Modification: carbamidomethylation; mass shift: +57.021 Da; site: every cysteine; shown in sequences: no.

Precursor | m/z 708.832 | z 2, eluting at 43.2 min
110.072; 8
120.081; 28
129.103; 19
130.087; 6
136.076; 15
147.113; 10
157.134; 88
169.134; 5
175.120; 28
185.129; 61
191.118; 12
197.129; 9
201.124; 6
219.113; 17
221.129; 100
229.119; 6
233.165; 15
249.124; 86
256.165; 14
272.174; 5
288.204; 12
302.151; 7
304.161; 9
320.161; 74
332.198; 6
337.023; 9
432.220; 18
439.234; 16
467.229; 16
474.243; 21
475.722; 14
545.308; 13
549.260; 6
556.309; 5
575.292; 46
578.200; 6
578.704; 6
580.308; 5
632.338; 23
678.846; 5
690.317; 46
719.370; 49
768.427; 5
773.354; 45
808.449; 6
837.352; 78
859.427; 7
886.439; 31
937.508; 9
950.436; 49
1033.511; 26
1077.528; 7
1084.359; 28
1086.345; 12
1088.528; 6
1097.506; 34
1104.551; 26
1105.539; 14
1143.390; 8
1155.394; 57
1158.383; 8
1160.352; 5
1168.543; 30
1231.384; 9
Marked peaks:
y1: 175.120
y4: 474.243
y5: 575.292
y6: 690.317
y7: 837.352
y8: 950.436
y8^2: 475.722
y9: 1097.506
y9^2: 549.260
y10: 1168.543
b2: 249.124
b3: 320.161
b4: 467.229
b5: 580.308
y7-CH4SO: 773.354
y8-CH4SO: 886.439
y9-CH4SO: 1033.511
y10-CH4SO: 1104.551
b3-H2O: 302.151
a2: 221.129
a4: 439.234
int. FA-CO: 191.118
int. FA: 219.113
int. AFI: 332.198
Imm-F: 120.081
Best candidate: TFAFIM(+15.99)DTGNQR, 0.99
PTMs: oxidation on M6
Monoisotopic mass: 1415.6503 Da
Share of listed intensity explained: 58%
Bond coverage: 8 of 11
Protein: Amyloid beta precursor protein binding family B member 2 (APBB2, Q92870)
Location: 668-679
Organism: Homo sapiens

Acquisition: organism=Homo sapiens. For these spectra the fragmentation method was HCD.